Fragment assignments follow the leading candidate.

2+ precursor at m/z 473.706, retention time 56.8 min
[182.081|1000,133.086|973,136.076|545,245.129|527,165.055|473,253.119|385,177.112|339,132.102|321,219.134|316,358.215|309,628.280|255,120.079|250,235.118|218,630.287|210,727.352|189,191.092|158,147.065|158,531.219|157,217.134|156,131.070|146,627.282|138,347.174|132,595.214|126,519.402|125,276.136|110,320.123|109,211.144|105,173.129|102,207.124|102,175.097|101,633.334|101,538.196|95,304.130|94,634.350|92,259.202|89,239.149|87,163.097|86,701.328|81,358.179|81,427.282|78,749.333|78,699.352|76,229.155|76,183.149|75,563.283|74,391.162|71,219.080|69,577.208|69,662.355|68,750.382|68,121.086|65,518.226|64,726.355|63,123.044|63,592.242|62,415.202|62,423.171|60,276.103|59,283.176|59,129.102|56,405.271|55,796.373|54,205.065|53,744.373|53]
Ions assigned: 182.081: y1 | 253.119: y2 | 627.282: y6 | 320.123: b3 | 391.162: b4 | 538.196: b5 | 595.214: b6 | 563.283: y6-CH4SO | 531.219: b6-CH4SO | 577.208: b6-H2O | 630.287: b7-CH4SO | 701.328: b8-CH4SO | 276.103: internal AM[Oxidation]G | 276.136: internal GFA | 304.130: internal M[Oxidation]GV | 423.171: internal GFAM[Oxidation] | 120.079: imm(F) | 136.076: imm(Y)
Proposed peptide: DGFAM[Oxidation]GVAY
Est. probability: 99%
Elemental formula: C42H59N9O14S
Source protein: WASH complex subunit 4 (WASHC4, Q2M389)
Location: 1048-1056
Organism: Homo sapiens
Neutral mass: 945.397 Da

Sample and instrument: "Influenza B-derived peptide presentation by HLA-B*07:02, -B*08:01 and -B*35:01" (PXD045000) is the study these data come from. Derived from Homo sapiens. Experimental condition: strain: C1R.B*35:01; material: B-lymphoblastoid cells; genotype: transfected with HLA-B*35:01; treatment: uninfected; extract: HLA class I peptides immunopurified with W6/32 antibody; fraction: pool 2. The spectra come from peptides that were not subjected to protease digestion. The instrument was Q Exactive.